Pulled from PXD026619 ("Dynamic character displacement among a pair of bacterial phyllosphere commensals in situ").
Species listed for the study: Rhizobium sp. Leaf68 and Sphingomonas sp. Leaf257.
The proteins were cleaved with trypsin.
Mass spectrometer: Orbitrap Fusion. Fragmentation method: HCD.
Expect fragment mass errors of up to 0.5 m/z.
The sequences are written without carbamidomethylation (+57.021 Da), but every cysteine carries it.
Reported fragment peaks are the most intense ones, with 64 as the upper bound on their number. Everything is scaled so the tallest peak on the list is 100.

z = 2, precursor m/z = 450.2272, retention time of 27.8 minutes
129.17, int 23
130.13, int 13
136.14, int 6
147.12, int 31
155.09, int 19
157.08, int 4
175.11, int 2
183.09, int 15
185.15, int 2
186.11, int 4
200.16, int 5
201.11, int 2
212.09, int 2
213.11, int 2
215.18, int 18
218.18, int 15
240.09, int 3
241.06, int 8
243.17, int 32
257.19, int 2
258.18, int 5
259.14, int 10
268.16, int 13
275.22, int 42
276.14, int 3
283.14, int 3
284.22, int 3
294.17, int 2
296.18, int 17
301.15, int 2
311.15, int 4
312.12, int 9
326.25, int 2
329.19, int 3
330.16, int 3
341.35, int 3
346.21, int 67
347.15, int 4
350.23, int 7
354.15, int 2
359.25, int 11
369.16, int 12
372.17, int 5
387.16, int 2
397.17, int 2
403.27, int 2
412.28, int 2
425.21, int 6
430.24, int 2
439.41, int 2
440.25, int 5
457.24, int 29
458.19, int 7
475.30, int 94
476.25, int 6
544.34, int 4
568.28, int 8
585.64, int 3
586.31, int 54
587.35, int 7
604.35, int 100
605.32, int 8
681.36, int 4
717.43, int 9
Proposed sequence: (pyro)-QALEEAGAK (almost certain, 99%)
Calculated mass: 898.4396 Da
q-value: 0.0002
Source protein: Type 1 glutamine amidotransferase (N4G62_15135, A0ABU5LUH5)
Residues: 17-25
Neutral mass: 898.440 Da
Residues the ladder does not order: Q1-A2
Annotated peaks: 604.35 y6, 475.30 y5, 346.21 y4, 275.22 y3, 147.12 y1, 457.24 y5-H2O, 129.17 y1-H2O, 155.09 a2, 296.18 b3, 218.18 y2, 183.09 b2, 268.16 a3, 359.25 y7++, 717.43 y7, 605.32 y6 isotope, 476.25 y5 isotope, 425.21 b4, 200.16 y2-H2O, 258.18 y3-NH3, 329.19 y4-NH3, 257.19 y3-H2O